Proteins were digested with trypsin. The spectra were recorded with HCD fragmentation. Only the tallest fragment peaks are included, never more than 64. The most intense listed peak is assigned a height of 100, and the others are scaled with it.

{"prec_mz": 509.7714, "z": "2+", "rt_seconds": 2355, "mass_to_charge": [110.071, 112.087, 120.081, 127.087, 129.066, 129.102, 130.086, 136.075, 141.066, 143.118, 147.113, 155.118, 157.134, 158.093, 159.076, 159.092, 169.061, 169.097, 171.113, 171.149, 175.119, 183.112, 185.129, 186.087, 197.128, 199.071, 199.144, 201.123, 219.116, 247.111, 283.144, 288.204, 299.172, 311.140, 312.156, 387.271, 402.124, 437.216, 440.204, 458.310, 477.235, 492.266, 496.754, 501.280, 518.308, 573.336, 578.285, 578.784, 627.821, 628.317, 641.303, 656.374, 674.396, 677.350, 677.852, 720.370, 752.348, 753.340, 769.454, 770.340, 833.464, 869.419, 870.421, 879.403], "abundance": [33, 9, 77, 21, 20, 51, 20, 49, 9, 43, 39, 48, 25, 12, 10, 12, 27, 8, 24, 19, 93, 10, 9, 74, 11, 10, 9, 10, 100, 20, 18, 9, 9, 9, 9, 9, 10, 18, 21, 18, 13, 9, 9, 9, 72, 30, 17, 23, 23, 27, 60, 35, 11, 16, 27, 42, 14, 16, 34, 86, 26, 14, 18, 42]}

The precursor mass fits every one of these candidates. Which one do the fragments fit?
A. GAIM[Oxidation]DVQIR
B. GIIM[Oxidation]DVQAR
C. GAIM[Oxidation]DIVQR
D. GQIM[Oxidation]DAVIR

It's D: GQIM[Oxidation]DAVIR.

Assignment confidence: 99%
Fragment assignments: 175.119 = y1+, 288.204 = y2+, 387.271 = y3+, 458.310 = y4+, 573.336 = y5+, 720.370 = y6+, 833.464 = y7+, 186.087 = b2+, 299.172 = b3+, 656.374 = y6-CH4SO+, 769.454 = y7-CH4SO+, 169.061 = b2-NH3+, 158.093 = a2+, 112.087 = immonium R-NH3